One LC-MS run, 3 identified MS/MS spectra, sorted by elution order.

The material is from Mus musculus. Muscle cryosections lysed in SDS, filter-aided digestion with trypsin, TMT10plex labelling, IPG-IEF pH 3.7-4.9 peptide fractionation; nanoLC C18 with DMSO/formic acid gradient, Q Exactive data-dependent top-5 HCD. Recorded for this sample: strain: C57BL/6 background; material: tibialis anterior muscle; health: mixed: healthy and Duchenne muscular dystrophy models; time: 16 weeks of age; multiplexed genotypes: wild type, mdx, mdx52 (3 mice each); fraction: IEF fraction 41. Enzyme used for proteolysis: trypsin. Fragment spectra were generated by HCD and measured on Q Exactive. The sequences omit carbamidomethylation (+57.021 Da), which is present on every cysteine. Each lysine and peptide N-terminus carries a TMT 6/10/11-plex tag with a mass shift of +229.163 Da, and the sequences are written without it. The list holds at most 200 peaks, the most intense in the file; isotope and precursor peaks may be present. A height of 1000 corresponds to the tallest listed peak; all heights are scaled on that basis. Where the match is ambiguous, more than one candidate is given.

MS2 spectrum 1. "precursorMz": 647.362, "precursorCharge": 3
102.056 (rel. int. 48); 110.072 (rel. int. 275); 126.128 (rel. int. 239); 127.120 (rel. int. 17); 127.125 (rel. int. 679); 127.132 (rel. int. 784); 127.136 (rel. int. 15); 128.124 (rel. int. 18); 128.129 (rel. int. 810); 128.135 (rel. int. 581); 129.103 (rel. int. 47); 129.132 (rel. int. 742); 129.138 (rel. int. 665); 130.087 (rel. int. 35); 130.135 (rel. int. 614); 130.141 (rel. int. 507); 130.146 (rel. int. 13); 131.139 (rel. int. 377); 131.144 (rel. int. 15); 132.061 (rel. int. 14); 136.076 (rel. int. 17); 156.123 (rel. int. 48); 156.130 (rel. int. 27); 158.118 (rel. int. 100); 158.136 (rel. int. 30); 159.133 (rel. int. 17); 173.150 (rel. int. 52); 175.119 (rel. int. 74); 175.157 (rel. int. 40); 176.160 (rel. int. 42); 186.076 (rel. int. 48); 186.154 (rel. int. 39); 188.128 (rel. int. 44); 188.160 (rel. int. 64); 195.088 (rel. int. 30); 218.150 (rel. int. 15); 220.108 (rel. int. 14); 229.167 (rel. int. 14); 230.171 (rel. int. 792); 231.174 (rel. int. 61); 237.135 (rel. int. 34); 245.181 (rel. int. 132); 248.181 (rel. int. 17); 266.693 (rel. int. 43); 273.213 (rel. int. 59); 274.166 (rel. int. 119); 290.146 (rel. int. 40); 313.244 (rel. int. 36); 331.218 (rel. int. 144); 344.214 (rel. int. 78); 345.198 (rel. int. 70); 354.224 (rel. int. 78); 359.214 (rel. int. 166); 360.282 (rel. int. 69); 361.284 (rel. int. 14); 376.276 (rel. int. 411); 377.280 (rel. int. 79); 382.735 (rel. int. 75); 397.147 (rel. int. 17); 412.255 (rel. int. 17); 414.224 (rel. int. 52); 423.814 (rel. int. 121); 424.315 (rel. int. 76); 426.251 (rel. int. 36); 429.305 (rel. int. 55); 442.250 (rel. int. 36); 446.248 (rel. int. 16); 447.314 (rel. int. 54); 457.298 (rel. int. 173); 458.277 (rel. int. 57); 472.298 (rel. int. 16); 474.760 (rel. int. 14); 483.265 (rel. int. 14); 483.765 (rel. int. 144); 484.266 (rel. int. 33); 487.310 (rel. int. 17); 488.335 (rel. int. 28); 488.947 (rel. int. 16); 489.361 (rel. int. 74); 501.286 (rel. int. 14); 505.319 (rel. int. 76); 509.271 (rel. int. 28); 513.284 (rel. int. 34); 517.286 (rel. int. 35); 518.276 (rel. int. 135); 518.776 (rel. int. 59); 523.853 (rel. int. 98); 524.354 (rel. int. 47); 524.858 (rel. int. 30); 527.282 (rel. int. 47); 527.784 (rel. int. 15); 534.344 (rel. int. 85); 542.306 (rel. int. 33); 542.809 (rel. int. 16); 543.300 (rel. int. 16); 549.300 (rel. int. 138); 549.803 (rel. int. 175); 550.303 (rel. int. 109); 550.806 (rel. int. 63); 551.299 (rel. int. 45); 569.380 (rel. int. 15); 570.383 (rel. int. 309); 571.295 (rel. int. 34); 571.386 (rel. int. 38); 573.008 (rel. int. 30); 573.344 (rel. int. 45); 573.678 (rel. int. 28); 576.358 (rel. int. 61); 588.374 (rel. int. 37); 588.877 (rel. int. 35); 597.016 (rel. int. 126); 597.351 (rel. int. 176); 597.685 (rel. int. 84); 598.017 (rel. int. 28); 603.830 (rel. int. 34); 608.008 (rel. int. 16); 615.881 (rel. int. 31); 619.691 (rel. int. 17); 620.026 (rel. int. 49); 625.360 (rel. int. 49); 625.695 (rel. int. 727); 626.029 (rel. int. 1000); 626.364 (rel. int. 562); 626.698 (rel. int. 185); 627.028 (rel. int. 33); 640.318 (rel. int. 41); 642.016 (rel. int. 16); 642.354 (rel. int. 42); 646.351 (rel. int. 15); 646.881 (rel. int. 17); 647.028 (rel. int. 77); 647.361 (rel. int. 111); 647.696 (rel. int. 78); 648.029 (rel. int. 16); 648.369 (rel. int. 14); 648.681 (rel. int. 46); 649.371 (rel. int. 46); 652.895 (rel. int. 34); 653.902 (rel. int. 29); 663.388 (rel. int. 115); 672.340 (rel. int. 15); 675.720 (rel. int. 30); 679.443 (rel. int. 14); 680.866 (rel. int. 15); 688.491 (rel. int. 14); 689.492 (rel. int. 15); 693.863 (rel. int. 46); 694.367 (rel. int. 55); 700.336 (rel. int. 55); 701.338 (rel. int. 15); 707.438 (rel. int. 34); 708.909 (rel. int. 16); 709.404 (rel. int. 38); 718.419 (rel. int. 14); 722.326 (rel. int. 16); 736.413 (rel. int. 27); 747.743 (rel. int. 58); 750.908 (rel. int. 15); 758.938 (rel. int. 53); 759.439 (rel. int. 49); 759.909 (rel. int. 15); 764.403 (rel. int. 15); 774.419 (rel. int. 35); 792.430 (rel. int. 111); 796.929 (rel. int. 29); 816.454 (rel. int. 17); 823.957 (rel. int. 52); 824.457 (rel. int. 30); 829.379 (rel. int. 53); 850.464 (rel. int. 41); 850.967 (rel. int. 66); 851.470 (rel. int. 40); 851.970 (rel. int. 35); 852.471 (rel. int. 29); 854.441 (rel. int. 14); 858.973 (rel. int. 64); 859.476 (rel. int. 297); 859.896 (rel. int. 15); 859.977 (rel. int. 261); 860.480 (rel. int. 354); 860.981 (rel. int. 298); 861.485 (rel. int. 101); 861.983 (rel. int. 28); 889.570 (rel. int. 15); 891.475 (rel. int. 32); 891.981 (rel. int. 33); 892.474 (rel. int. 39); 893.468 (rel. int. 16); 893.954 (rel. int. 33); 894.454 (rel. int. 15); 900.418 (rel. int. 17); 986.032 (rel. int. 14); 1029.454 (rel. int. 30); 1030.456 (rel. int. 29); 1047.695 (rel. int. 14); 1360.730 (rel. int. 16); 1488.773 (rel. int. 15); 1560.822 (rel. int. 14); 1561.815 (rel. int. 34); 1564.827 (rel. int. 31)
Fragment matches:
* 102.056 = imm(E)
* 126.128 = reporter
* 127.120 = reporter
* 127.125 = reporter
* 127.132 = reporter
* 127.136 = reporter
* 128.124 = reporter
* 128.129 = reporter
* 128.135 = reporter
* 129.132 = reporter
* 129.138 = reporter
* 130.135 = reporter
* 130.141 = reporter
* 130.146 = reporter
* 131.139 = reporter
* 131.144 = reporter
* 230.171 = tag ion
* 231.174 = tag ion iso1
* 245.181 = y2++
* 331.218 = a1+
* 359.214 = b1+
* 376.276 = y1+
* 377.280 = y1+ iso1
* 423.814 = y3++
* 424.315 = y3++ iso1
* 442.250 = b2-CH4SO+
* 488.335 = y4++
* 489.361 = y2+
* 523.853 = y5++
* 524.354 = y5++ iso1
* 524.858 = y5++ iso2
* 571.295 = b3-CH4SO+
* 588.374 = y6++
* 588.877 = y6++ iso1
* 625.695 = p-CH4SO+++
* 626.029 = p-CH4SO+++ iso1
* 626.364 = p-CH4SO+++ iso2
* 626.698 = p-CH4SO+++ iso3
* 647.028 = p+++
* 647.361 = p+++ iso1
* 647.696 = p+++ iso2
* 648.029 = p+++ iso3
* 652.895 = y7++
* 700.336 = b4-CH4SO+
* 701.338 = b4-CH4SO+ iso1
* 708.909 = y8-NH3++
* 829.379 = b5-CH4SO+
* 900.418 = b6-CH4SO+
* 1029.454 = b7-CH4SO+
* 1030.456 = b7-CH4SO+ iso1
Suggested sequence: EM[Oxidation]EEEAEKLK isolated at M+1 90%
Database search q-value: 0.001

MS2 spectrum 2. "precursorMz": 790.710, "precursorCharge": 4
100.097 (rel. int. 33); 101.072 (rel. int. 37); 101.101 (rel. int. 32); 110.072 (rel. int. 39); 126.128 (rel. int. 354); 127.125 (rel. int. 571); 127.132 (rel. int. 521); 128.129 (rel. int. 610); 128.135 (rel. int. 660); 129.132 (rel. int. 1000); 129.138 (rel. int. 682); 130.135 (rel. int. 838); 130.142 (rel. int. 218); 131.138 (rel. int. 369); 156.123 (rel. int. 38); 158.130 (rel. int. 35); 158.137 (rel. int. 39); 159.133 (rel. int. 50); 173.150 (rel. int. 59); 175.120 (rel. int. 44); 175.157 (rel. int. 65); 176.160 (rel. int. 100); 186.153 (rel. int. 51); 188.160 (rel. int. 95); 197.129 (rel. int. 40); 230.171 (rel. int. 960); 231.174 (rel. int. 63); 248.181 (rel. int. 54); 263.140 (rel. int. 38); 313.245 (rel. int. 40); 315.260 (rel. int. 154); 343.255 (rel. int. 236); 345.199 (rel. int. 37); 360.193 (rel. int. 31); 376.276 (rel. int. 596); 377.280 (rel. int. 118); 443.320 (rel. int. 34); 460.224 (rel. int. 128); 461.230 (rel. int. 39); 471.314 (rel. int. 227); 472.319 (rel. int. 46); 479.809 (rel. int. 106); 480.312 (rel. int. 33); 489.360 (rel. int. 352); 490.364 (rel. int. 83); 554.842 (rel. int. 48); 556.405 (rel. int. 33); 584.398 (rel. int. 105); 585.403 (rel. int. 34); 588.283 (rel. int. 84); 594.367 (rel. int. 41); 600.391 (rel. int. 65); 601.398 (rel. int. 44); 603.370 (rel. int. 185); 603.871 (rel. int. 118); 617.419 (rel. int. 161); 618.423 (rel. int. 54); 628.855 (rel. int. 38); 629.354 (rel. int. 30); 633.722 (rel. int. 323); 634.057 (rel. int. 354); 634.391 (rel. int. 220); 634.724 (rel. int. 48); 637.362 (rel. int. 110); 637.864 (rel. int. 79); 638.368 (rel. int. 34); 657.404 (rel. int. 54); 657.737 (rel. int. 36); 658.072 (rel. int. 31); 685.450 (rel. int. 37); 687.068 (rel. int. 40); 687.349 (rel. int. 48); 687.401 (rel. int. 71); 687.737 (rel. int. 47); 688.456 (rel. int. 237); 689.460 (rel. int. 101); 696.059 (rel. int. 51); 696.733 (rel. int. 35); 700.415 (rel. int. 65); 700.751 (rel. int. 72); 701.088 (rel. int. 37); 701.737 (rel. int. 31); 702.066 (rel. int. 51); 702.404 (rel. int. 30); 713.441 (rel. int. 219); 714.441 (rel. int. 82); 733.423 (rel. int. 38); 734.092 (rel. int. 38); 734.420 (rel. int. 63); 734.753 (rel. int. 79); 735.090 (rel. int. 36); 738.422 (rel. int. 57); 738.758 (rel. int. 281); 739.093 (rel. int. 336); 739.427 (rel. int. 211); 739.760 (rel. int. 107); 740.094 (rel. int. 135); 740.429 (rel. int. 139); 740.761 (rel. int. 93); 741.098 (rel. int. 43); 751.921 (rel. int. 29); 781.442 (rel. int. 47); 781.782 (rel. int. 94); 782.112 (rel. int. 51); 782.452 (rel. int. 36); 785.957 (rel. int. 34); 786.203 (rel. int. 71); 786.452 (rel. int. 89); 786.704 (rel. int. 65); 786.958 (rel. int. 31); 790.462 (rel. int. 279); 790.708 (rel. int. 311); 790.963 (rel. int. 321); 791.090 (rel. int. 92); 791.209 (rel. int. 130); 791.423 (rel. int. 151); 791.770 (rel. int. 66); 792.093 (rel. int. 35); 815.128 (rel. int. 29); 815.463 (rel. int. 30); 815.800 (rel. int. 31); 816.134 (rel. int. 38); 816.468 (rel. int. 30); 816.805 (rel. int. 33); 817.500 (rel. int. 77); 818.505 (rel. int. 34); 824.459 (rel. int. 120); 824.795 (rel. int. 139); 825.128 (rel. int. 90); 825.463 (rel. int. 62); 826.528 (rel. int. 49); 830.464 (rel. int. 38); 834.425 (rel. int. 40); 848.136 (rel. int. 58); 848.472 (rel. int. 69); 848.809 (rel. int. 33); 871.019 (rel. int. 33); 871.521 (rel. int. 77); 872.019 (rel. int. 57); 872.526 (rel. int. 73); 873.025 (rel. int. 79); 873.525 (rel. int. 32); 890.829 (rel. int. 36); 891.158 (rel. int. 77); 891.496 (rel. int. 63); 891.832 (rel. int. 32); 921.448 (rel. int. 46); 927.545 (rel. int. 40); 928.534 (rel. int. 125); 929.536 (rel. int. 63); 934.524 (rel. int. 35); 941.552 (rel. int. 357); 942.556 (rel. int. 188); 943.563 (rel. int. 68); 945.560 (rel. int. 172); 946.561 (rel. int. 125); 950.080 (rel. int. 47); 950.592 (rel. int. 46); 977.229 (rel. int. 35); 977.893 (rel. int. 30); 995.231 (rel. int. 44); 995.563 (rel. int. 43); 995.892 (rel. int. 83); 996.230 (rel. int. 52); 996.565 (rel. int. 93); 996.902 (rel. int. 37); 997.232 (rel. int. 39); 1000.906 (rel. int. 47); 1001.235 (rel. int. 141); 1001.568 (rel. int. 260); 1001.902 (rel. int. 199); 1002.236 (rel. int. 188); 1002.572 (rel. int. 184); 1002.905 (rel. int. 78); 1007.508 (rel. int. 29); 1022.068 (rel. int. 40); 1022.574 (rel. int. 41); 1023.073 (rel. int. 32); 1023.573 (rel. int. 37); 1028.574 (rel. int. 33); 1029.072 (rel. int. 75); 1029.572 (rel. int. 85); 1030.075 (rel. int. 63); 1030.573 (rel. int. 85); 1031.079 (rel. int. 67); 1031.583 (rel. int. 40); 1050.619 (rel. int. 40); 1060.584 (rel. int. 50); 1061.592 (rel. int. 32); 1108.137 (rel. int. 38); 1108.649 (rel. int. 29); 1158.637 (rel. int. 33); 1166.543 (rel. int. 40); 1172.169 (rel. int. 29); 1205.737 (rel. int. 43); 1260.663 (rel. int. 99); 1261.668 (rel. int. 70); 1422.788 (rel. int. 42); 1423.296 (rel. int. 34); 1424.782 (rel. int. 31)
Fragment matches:
* 101.072 = imm(Q)
* 126.128 = reporter
* 127.125 = reporter
* 127.132 = reporter
* 128.129 = reporter
* 128.135 = reporter
* 129.132 = reporter
* 129.138 = reporter
* 130.135 = reporter
* 130.142 = reporter
* 131.138 = reporter
* 230.171 = tag ion
* 231.174 = tag ion iso1
* 315.260 = a1+
* 343.255 = b1+
* 376.276 = y1+
* 377.280 = y1+ iso1
* 443.320 = a2+
* 471.314 = b2+
* 472.319 = b2+ iso1
* 489.360 = y2+
* 490.364 = y2+ iso1
* 556.405 = a3+
* 584.398 = b3+
* 585.403 = b3+ iso1
* 600.391 = y3-NH3+
* 601.398 = y3-NH3+ iso1
* 617.419 = y3+
* 618.423 = y3+ iso1
* 633.722 = b10+++
* 634.057 = b10+++ iso1
* 634.391 = b10+++ iso2
* 634.724 = b10+++ iso3
* 657.404 = b11+++
* 657.737 = b11+++ iso1
* 658.072 = b11+++ iso2
* 685.450 = a4+
* 688.456 = y4+
* 689.460 = y4+ iso1
* 700.415 = b12+++
* 700.751 = b12+++ iso1
* 701.088 = b12+++ iso2
* 713.441 = b4+
* 714.441 = b4+ iso1
* 738.758 = b13+++
* 739.093 = b13+++ iso1
* 739.427 = b13+++ iso2
* 739.760 = b13+++ iso3
* 781.442 = b14+++
* 781.782 = b14+++ iso1
* 782.112 = b14+++ iso2
* 782.452 = b14+++ iso3
* 785.957 = p-H2O++++
* 786.203 = p-NH3++++
* 786.452 = p-NH3++++ iso1
* 786.704 = p-NH3++++ iso2
* 786.958 = p-NH3++++ iso3
* 790.462 = p++++
* 790.708 = p++++ iso1
* 790.963 = p++++ iso2
* 791.209 = p++++ iso3
* 817.500 = y5+
* 818.505 = y5+ iso1
* 824.459 = b15+++
* 824.795 = b15+++ iso1
* 825.128 = b15+++ iso2
* 825.463 = b15+++ iso3
* 826.528 = b5+
* 848.136 = b16+++
* 848.472 = b16+++ iso1
* 848.809 = b16+++ iso2
* 890.829 = b17+++
* 891.158 = b17+++ iso1
* 891.496 = b17+++ iso2
* 891.832 = b17+++ iso3
* 927.545 = y6-H2O+
* 941.552 = b6+
* 942.556 = b6+ iso1
* 943.563 = b6+ iso2
* 945.560 = y6+
* 946.561 = y6+ iso1
* 950.080 = b10++
* 1060.584 = y7+
* 1061.592 = y7+ iso1
* 1158.637 = y14-NH3++
* 1260.663 = y9+
* 1261.668 = y9+ iso1
Suggested sequence: LQLEIDQKKDAEDQEAQLK isolated at M+1 99%
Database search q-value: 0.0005 | Protein match: Nuclear migration protein nudC (Nudc, O35685)

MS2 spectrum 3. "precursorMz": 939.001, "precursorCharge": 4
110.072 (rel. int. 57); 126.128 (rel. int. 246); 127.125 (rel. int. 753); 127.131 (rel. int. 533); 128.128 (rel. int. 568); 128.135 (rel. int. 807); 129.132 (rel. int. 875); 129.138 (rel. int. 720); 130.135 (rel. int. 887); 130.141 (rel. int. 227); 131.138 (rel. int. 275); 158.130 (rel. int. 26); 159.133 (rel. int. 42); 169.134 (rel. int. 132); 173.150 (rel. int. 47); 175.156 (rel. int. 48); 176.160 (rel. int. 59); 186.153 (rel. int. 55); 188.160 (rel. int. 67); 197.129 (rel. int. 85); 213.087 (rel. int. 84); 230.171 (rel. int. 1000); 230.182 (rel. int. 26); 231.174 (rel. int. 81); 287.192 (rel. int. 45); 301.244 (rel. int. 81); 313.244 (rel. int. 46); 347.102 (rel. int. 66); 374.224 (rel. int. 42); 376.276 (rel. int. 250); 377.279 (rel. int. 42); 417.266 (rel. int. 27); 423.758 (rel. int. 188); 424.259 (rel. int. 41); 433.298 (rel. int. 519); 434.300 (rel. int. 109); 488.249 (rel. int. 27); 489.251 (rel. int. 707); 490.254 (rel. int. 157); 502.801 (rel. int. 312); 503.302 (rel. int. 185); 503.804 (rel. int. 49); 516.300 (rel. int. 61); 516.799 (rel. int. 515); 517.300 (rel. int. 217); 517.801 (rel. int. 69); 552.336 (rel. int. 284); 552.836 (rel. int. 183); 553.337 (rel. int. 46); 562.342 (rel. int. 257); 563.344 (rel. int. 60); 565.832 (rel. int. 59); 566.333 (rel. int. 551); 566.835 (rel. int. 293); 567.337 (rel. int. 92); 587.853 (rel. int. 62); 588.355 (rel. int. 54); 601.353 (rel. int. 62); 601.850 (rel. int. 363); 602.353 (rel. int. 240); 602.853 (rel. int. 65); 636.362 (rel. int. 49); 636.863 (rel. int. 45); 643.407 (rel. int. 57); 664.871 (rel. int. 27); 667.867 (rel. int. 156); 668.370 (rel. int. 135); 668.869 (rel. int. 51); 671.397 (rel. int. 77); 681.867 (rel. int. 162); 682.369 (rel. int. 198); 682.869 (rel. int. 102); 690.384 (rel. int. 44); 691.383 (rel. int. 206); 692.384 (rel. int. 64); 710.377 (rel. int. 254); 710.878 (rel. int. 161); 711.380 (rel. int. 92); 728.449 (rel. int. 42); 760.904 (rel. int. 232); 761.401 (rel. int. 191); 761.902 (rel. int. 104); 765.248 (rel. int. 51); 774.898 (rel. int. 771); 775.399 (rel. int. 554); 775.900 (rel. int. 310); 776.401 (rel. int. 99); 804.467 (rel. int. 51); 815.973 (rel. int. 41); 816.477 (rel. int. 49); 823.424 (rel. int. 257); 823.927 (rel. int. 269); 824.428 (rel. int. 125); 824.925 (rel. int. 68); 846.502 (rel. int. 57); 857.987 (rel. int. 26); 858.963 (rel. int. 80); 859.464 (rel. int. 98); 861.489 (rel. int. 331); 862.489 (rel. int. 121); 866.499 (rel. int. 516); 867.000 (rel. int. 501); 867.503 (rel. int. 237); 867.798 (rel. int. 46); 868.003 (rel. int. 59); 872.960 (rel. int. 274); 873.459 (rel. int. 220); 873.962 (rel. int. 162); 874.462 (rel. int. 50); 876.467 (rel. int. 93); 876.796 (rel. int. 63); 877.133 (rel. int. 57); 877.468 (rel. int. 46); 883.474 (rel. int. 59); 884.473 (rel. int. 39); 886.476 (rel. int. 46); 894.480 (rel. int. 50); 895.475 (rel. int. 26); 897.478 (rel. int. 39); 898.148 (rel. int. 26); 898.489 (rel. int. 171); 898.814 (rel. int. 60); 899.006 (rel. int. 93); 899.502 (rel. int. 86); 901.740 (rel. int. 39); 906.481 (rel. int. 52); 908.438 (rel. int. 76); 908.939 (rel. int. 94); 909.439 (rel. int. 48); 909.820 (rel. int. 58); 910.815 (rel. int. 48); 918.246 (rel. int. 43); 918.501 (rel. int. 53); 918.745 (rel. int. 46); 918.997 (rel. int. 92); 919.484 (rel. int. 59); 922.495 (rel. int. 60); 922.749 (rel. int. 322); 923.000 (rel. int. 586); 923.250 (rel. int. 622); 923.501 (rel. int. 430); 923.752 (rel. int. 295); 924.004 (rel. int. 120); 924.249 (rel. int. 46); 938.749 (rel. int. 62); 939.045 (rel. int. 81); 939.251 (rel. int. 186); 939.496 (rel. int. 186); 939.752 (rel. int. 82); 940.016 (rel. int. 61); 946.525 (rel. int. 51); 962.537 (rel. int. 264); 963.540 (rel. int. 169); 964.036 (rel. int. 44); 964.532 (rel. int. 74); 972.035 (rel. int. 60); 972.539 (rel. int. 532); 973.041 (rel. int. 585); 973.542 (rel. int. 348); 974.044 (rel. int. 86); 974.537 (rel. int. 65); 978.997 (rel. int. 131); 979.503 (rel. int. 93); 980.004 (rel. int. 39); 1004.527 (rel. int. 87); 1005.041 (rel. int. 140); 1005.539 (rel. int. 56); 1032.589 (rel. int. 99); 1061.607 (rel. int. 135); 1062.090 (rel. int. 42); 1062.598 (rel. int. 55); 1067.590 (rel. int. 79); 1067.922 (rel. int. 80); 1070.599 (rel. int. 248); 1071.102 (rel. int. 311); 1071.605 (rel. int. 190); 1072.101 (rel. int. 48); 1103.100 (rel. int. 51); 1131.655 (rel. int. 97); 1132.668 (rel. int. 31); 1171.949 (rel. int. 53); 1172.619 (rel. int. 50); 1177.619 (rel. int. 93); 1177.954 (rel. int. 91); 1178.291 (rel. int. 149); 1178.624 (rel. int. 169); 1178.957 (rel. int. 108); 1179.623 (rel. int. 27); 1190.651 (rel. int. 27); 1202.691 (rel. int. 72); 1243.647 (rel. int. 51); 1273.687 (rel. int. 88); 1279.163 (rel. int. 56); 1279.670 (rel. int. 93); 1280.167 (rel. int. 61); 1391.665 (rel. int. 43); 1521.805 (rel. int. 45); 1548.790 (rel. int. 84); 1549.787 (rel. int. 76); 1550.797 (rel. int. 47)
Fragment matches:
* 126.128 = reporter
* 127.125 = reporter
* 127.131 = reporter
* 128.128 = reporter
* 128.135 = reporter
* 129.132 = reporter
* 129.138 = reporter
* 130.135 = reporter
* 130.141 = reporter
* 131.138 = reporter
* 169.134 = int PV-CO
* 197.129 = int PV
* 213.087 = int PD
* 230.171 = tag ion
* 231.174 = tag ion iso1
* 287.192 = b1+
* 347.102 = int CGE
* 374.224 = b2+
* 376.276 = y1+
* 377.279 = y1+ iso1
* 423.758 = b4++
* 424.259 = b4++ iso1
* 433.298 = y2+
* 434.300 = y2+ iso1
* 489.251 = b3+
* 490.254 = b3+ iso1
* 516.799 = b5++
* 517.300 = b5++ iso1
* 517.801 = b5++ iso2
* 562.342 = y3+
* 563.344 = y3+ iso1
* 566.333 = b6++
* 566.835 = b6++ iso1
* 567.337 = b6++ iso2
* 601.850 = b7++
* 602.353 = b7++ iso1
* 602.853 = b7++ iso2
* 671.397 = int PDTK
* 681.867 = b8++
* 682.369 = b8++ iso1
* 682.869 = b8++ iso2
* 691.383 = y4+
* 692.384 = y4+ iso1
* 710.377 = b9++
* 710.878 = b9++ iso1
* 711.380 = b9++ iso2
* 774.898 = b10++
* 775.399 = b10++ iso1
* 775.900 = b10++ iso2
* 776.401 = b10++ iso3
* 804.467 = y5+
* 823.424 = b11++
* 823.927 = b11++ iso1
* 824.428 = b11++ iso2
* 824.925 = b11++ iso3
* 846.502 = b4+
* 861.489 = y6+
* 862.489 = y6+ iso1
* 872.960 = b12++
* 873.459 = b12++ iso1
* 873.962 = b12++ iso2
* 874.462 = b12++ iso3
* 922.749 = p-CH4SO++++
* 923.000 = p-CH4SO++++ iso1
* 923.250 = p-CH4SO++++ iso2
* 923.501 = p-CH4SO++++ iso3
* 938.749 = p++++
* 962.537 = y7+
* 963.540 = y7+ iso1
* 978.997 = b14++
* 979.503 = b14++ iso1
* 980.004 = b14++ iso2
* 1032.589 = b5+
* 1061.607 = y8+
* 1131.655 = b6+
* 1132.668 = b6+ iso1
* 1190.651 = y9+
* 1202.691 = b7+
* 1273.687 = y10-CH4SO+
* 1548.790 = b10+
* 1549.787 = b10+ iso1
* 1550.797 = b10+ iso2
Suggested sequence: GSDKWVACGEPVPDTKM[Oxidation]EVTGLEEGK isolated at M+1 98%
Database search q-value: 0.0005 | Protein match: Titin (Ttn, A2ASS6)